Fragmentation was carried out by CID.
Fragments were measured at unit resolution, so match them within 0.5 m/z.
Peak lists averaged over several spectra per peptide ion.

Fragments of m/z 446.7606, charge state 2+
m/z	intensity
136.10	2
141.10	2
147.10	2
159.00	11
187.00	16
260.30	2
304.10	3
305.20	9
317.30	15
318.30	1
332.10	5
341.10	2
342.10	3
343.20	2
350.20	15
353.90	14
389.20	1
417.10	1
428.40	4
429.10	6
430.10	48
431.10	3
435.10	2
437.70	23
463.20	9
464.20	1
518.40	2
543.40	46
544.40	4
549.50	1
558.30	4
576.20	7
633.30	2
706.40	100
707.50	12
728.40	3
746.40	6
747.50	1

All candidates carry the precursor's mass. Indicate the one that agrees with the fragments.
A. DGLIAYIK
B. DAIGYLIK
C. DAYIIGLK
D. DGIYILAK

Candidate C. The b and y ion matches total 6 for A, 8 for B, 14 for C and 4 for D.

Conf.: 99%
Assignments: 136.10 is imm. Y, 147.10 is y1, 159.00 is a2, 187.00 is b2, 317.30 is y3, 332.10 is b3-H2O, 350.20 is b3, 353.90 is y6^2, 430.10 is y4, 431.10 is y4 iso1, 437.70 is precursor-H2O^2, 463.20 is b4, 464.20 is b4 iso1, 543.40 is y5, 544.40 is y5 iso1, 558.30 is b5-H2O, 576.20 is b5, 633.30 is b6, 706.40 is y6, 707.50 is y6 iso1, 728.40 is b7-H2O, 746.40 is b7, 747.50 is b7 iso1